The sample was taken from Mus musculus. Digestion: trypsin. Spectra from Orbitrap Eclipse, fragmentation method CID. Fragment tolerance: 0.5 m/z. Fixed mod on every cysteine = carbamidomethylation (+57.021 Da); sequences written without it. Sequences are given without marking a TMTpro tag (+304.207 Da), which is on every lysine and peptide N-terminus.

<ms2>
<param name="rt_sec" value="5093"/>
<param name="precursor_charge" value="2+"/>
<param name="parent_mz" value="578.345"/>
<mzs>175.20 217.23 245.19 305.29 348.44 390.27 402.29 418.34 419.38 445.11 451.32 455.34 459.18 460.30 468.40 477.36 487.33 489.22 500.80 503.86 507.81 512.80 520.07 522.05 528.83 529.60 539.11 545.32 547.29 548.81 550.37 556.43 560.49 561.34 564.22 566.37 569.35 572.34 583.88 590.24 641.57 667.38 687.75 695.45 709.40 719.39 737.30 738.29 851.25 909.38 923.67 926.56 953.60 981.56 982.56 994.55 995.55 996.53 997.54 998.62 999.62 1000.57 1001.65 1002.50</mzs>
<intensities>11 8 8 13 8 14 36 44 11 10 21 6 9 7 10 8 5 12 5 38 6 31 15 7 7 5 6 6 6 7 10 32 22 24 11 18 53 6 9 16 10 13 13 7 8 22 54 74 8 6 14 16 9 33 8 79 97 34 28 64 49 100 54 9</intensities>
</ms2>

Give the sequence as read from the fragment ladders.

The uncharged mass of the precursor at m/z 578.345 (2+) is 1154.675 Da.

y ladder, read from the C-terminal end, beginning with water plus a proton (19.018):
y1 175.20: +156.18 = R
y ion 566.37: +391.17 = unidentified residues
y ion 667.38: +101.01 = T
y ion 738.29: +70.91 = A
Subtract the last y ion from the whole peptide (MH+): 417.39 = L/I with the terminal +304.21

b series, reading in from the N-terminus, initial value a proton (1.007):
b1 418.34: +417.33 = L/I with the terminal +304.21
b2 489.22: +70.88 = A
b3 590.24: +101.02 = T
b4 737.30: +147.06 = F
b6 981.56: +244.26 = possibly D + E, or F + P, or L/I + M, or M(+15.99) + P (order not shown)
Delta mass, final b ion to full peptide (MH+ minus water): 156.11 = R

So far the sequence reads LATF{244.26}R, with masses in place of the unread parts. Each L may be isoleucine.

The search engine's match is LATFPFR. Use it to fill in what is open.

Gap 244.26 -> PF (244.121)
Its calculated mass is 1154.677 Da, and the precursor gives 1154.675.

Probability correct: 98%
Marked peaks: 175.20 = y1, 390.27 = a1, 418.34 = b1, 489.22 = b2, 566.37 = y4, 569.35 = parent-H2O^2+, 572.34 = b3-H2O, 590.24 = b3, 667.38 = y5, 709.40 = a4, 719.39 = b4-H2O, 737.30 = b4, 738.29 = y6, 981.56 = b6, 982.56 = b6 iso1